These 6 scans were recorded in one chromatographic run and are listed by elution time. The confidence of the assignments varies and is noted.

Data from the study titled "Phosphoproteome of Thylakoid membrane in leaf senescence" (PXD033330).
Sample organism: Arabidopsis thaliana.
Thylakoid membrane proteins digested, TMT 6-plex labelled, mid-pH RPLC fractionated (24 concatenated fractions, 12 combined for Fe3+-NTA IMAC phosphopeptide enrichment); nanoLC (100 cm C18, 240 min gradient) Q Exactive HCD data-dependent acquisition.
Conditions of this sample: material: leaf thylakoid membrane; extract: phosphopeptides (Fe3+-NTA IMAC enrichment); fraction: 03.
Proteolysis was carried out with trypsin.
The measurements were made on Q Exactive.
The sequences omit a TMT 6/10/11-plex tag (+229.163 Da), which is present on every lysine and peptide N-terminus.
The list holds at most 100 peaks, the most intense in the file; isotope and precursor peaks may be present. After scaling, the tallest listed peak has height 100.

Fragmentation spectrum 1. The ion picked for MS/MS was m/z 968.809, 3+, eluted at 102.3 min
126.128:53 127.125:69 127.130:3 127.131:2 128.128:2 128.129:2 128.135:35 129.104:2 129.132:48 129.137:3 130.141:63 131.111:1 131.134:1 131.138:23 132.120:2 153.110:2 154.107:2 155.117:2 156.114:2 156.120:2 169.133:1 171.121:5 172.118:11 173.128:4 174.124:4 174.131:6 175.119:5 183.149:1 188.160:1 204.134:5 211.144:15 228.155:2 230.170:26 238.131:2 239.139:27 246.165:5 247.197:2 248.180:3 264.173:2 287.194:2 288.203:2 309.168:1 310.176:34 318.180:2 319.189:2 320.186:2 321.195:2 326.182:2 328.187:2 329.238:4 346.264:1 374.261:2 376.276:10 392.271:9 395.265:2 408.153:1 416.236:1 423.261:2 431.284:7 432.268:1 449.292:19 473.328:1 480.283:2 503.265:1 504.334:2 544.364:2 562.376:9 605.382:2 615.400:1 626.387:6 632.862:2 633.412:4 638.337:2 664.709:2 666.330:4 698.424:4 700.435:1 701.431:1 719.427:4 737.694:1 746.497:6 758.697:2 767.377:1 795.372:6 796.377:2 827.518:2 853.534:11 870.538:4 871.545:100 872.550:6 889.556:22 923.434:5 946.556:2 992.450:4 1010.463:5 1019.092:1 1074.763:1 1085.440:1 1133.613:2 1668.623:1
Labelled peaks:
126.128	reporter ion
127.125	reporter ion
127.130	reporter ion
127.131	reporter ion
128.128	reporter ion
128.129	reporter ion
128.135	reporter ion
129.132	reporter ion
129.137	reporter ion
130.141	reporter ion
131.134	reporter ion
131.138	reporter ion
230.170	whole tag
287.194	b1
376.276	y1
416.236	b2
503.265	b3
504.334	y2
605.382	y3
638.337	a4
666.330	b4
719.427	y4
767.377	a5
795.372	b5
796.377	b5 iso1
923.434	b6
946.556	y7
992.450	b7-H2O
1010.463	b7
Peptide call: GESYEQSPITGGGS[Phospho]IGEGGINTQK
Assignment confidence: 55%
Competing matches: GESYEQSPIT[Phospho]GGGSIGEGGINTQK (confidence 30%)
The peaks do not settle the modification site.

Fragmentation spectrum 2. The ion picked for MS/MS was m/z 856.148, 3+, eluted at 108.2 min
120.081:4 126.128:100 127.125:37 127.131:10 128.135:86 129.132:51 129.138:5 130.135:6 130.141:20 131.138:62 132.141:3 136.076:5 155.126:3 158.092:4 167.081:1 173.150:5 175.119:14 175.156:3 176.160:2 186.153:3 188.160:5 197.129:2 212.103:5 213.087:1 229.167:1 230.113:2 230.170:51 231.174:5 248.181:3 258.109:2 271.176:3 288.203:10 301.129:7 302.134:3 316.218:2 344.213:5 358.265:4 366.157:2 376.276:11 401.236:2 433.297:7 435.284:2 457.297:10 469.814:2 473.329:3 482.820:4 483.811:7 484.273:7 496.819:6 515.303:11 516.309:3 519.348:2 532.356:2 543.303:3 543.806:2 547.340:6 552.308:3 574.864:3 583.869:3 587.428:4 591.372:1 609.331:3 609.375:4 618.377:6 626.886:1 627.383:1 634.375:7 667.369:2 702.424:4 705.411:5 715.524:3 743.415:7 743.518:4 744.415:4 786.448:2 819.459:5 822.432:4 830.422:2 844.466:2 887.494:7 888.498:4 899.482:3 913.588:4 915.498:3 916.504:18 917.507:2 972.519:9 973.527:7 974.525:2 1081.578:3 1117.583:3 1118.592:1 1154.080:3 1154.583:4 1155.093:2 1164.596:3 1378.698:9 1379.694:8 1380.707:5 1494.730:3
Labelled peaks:
126.128	reporter ion
127.125	reporter ion
127.131	reporter ion
128.135	reporter ion
129.132	reporter ion
129.138	reporter ion
130.135	reporter ion
130.141	reporter ion
131.138	reporter ion
132.141	reporter ion iso1
230.170	whole tag
231.174	whole tag iso1
358.265	y1-H2O
376.276	y1
433.297	y2
457.297	b5-H3PO4++
515.303	y8++
547.340	y3
583.869	b8-H3PO4++
587.428	b1
634.375	y4
667.369	b9-H2O++
705.411	y5
715.524	a3
743.518	b3
819.459	y6
899.482	y7-NH3
913.588	b5-H3PO4
916.504	y7
917.507	y7 iso1
Peptide call: KGVTS[Phospho]PVGSVSLPNASNGK
Assignment confidence: 95%

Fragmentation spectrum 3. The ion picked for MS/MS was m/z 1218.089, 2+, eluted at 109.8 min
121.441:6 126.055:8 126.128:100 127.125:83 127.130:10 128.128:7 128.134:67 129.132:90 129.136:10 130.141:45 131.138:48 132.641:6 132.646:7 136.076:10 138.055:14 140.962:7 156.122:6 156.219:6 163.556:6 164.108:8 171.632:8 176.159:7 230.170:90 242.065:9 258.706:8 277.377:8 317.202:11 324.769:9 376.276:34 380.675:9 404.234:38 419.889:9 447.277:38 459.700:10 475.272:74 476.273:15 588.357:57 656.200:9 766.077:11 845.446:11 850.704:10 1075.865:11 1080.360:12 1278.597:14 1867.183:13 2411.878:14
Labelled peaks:
126.128	reporter ion
127.125	reporter ion
127.130	reporter ion
128.128	reporter ion
128.134	reporter ion
129.132	reporter ion
129.136	reporter ion
130.141	reporter ion
131.138	reporter ion
136.076	Y immonium
230.170	whole tag
317.202	b1
376.276	y1
404.234	b2
447.277	a3
475.272	b3
476.273	b3 iso1
588.357	b4
Peptide call: SSALPIETEY[Phospho]SGEAGEEK
Assignment confidence: 40%
Competing matches: SSALPIET[Phospho]EYSGEAGEEK (confidence 25%); SSALPIETEYS[Phospho]GEAGEEK (confidence 20%)
The peaks do not settle the modification site.

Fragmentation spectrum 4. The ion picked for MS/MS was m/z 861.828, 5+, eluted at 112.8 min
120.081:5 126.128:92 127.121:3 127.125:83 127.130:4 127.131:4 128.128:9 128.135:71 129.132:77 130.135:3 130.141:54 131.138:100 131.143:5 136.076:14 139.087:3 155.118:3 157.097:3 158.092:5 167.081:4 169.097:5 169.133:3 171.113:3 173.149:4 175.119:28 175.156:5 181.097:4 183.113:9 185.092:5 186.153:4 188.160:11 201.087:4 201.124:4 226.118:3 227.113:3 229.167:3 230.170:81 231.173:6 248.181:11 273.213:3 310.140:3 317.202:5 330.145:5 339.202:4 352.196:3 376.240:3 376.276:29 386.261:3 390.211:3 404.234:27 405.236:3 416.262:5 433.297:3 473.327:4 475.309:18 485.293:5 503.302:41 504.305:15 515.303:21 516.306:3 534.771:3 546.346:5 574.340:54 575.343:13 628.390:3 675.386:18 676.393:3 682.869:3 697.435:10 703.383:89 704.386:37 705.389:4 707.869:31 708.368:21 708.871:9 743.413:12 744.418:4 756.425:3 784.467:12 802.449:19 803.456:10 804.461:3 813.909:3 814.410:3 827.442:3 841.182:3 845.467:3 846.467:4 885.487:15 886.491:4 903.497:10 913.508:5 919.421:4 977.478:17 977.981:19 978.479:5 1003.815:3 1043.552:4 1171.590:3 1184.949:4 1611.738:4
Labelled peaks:
126.128	reporter ion
127.121	reporter ion
127.125	reporter ion
127.130	reporter ion
127.131	reporter ion
128.128	reporter ion
128.135	reporter ion
129.132	reporter ion
130.135	reporter ion
130.141	reporter ion
131.138	reporter ion
131.143	reporter ion
136.076	Y immonium
157.097	int(PS-CO)
158.092	y1-NH3
167.081	int(PS-H2O)
169.097	int(PA)
171.113	int(VA)
175.119	y1
183.113	int(VT-H2O)
185.092	int(PS)
201.087	int(AE)
201.124	int(VT)
230.170	whole tag
231.173	whole tag iso1
317.202	b1
339.202	int(PALG)
376.240	a2
404.234	b2
405.236	b2 iso1
416.262	y4
475.309	a3
485.293	b3-H2O
503.302	b3
504.305	b3 iso1
546.346	a4
574.340	b4
575.343	b4 iso1
675.386	a5
676.393	a5 iso1
697.435	y7
703.383	b5
704.386	b5 iso1
705.389	b5 iso2
707.869	y13++
708.368	y13++ iso1
708.871	y13++ iso2
784.467	y8
802.449	b6
803.456	b6 iso1
804.461	b6 iso2
813.909	y15++
814.410	y15++ iso1
885.487	b7-H2O
886.491	b7-H2O iso1
903.497	b7
913.508	y9
977.478	y18++
977.981	y18++ iso1
978.479	y18++ iso2
1171.590	y11
Peptide call: SSVAEVTVPSS[Phospho]PYKHEDPTEPDSREEESPALGAIR
Assignment confidence: 45%
Competing matches: SSVAEVTVPSSPY[Phospho]KHEDPTEPDSREEESPALGAIR (confidence 25%); SSVAEVTVPS[Phospho]SPYKHEDPTEPDSREEESPALGAIR (confidence 15%)
The peaks do not settle the modification site.

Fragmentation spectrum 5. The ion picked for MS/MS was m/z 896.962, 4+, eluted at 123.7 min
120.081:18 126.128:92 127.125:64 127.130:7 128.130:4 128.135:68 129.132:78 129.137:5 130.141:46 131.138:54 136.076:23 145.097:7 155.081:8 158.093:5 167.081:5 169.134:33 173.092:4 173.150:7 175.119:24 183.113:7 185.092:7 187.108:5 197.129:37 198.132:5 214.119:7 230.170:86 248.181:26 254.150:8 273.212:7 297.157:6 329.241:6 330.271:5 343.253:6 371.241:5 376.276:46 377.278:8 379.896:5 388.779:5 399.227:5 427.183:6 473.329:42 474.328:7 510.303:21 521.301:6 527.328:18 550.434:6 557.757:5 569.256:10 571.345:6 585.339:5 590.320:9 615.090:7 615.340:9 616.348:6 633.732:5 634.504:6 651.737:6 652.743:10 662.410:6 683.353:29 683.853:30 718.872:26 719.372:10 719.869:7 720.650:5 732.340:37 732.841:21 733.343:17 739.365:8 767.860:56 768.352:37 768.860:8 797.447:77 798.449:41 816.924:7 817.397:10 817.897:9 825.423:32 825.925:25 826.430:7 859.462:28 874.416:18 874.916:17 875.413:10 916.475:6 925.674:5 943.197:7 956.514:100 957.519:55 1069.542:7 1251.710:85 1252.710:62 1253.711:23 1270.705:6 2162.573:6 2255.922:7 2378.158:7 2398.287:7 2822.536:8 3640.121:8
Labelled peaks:
126.128	reporter ion
127.125	reporter ion
127.130	reporter ion
128.130	reporter ion
128.135	reporter ion
129.132	reporter ion
129.137	reporter ion
130.141	reporter ion
131.138	reporter ion
145.097	int(TA-CO)
155.081	int(PG)
158.093	y1-NH3
167.081	int(PS-H2O)
169.134	int(VP-CO)
173.092	int(TA)
175.119	y1
185.092	int(PS)
197.129	int(VP)
198.132	int(VP) iso1
214.119	int(VN)
230.170	whole tag
254.150	int(PGV)
399.227	b5-H3PO4++
510.303	y5-NH3
527.328	y5
569.256	int(PPSTAD)
590.320	b9-H3PO4++
615.340	b3
616.348	b3 iso1
683.353	b11-H3PO4++
683.853	b11-H3PO4++ iso1
718.872	b12-H3PO4++
719.372	b12-H3PO4++ iso1
719.869	b12-H3PO4++ iso2
732.340	b11++
732.841	b11++ iso1
733.343	b11++ iso2
767.860	b12++
797.447	b5-H3PO4
798.449	b5-H3PO4 iso1
817.397	b13++
817.897	b13++ iso1
825.423	b14-H3PO4++
825.925	b14-H3PO4++ iso1
826.430	b14-H3PO4++ iso2
859.462	y9
874.416	b14++
874.916	b14++ iso1
875.413	b14++ iso2
956.514	y10
957.519	y10 iso1
1251.710	y13
1252.710	y13 iso1
1253.711	y13 iso2
Peptide call: NRDLS[Phospho]PPSTADAVNVTATDVPVVPSSSAPGVVR
Assignment confidence: 90%

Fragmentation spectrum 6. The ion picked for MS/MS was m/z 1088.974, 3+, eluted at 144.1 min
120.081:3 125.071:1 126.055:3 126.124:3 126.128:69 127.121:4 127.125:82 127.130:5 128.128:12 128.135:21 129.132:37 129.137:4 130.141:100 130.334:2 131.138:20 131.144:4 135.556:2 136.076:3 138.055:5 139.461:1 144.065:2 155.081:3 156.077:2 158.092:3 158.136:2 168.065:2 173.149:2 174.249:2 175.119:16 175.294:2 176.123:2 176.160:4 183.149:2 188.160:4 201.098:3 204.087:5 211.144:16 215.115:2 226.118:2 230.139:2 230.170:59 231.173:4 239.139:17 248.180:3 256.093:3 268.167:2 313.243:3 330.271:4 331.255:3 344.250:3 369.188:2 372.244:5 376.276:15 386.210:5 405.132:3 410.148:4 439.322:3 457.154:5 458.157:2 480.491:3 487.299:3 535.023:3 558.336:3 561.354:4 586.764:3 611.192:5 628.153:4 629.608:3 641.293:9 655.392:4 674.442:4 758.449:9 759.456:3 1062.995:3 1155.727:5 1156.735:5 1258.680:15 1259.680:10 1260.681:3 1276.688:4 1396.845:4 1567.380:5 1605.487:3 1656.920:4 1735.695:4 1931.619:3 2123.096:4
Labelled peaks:
126.124	reporter ion
126.128	reporter ion
127.121	reporter ion
127.125	reporter ion
127.130	reporter ion
128.128	reporter ion
128.135	reporter ion
129.132	reporter ion
129.137	reporter ion
130.141	reporter ion
131.138	reporter ion
131.144	reporter ion
230.170	whole tag
231.173	whole tag iso1
344.250	a2
372.244	b2
376.276	y1
561.354	y3
674.442	y4
1155.727	y9
1156.735	y9 iso1
Peptide call: AAAS[Phospho]KTIEVEVDKPLGLTLGQK
Assignment confidence: 30%
Competing matches: AAASKT[Phospho]IEVEVDKPLGLTLGQK (confidence 30%)
The peaks do not settle the modification site.